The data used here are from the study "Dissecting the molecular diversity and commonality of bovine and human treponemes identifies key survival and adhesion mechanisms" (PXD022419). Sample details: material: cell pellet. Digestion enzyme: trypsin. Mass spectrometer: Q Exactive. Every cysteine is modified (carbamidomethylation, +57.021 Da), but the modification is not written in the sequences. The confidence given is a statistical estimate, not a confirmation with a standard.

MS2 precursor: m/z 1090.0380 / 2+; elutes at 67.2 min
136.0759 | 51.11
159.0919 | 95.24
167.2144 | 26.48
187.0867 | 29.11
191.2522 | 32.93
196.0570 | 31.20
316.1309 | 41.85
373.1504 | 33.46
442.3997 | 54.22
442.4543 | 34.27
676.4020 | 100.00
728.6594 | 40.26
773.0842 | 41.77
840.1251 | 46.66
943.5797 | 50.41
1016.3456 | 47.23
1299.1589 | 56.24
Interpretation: WEGWYTNPQNINPYVGLK, probability 60%
Explained peaks:
136.0759 | 51.11 immonium Y
159.0919 | 95.24 immonium W
167.2144 | 26.48 ?
187.0867 | 29.11 ?
191.2522 | 32.93 ?
196.0570 | 31.20 ?
316.1309 | 41.85 b2
373.1504 | 33.46 b3
442.3997 | 54.22 ?
442.4543 | 34.27 ?
676.4020 | 100.00 y6
728.6594 | 40.26 ?
773.0842 | 41.77 ?
840.1251 | 46.66 ?
943.5797 | 50.41 ?
1016.3456 | 47.23 ?
1299.1589 | 56.24 ?